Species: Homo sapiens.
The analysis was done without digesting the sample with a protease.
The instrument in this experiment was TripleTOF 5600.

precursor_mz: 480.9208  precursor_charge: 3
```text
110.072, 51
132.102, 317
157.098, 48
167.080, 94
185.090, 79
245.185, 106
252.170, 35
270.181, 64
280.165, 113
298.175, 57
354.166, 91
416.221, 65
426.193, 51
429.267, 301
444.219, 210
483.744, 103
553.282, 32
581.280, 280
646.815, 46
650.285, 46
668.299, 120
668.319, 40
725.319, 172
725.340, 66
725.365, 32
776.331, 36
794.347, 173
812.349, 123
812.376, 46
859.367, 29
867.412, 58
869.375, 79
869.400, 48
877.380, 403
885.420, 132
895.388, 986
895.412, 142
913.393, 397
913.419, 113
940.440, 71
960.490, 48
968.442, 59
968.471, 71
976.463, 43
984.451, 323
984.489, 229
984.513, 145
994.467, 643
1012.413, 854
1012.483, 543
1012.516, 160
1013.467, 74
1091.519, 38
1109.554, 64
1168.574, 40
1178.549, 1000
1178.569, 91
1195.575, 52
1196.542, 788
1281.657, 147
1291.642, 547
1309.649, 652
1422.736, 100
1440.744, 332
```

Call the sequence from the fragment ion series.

From precursor m/z 480.9208 and charge 3+, the neutral mass comes to 1439.741 Da.

y ions: C-terminus first, starting mass water plus a proton (19.018):
y1 132.102: +113.084 = L/I
y2 245.185: +113.083 = L/I
y4 429.267: +184.082 = possibly P + S
Delta (MH+ - last y): 1011.48 = a gap of unknown composition

b ions, from the N-terminus, starting at a proton (1.007):
b? 444.219: +443.212 = a gap of unknown composition
b? 581.280: +137.061 = H
b? 668.319: +87.039 = S
b? 725.340: +57.021 = G
b? 812.376: +87.036 = S
b? 913.419: +101.043 = T
b? 1012.483: +99.064 = V
b? 1109.554: +97.071 = P
Subtract the last b ion from the whole peptide (MH+, less water): 313.18 = a gap of unknown composition

Between the cleavages of b 1109.554 and y 245.185, by the precursor mass: 87.02 = S

Partial sequence: [443.212 Da]HSGSTVPSLL. Any L could be I.

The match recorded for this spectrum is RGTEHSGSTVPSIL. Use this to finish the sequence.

443.212 = RGTE (calculated 443.213)
Its calculated mass is 1439.737 Da, and the precursor gives 1439.741.

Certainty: firm, 99%
Labelled peaks:
H immonium 110.072
y1 132.102
y2 245.185
TVP-H2O internal 280.165
TVP internal 298.175
b7-H2O 2+ 354.166
y4 429.267
b4 444.219
a5 553.282
b5 581.280
b13-NH3 2+ 646.815
b6 668.319
b7 725.340
b8-H2O 794.347
b8 812.376
a9 885.420
b9-H2O 895.412
b9 913.419
a10 984.489
b10-H2O 994.467
b10 1012.483
b11-H2O 1091.519
b11 1109.554
a12 1168.574
b12-H2O 1178.549
b12 1196.542
a13 1281.657
b13-H2O 1291.642
b13 1309.649
precursor 1440.744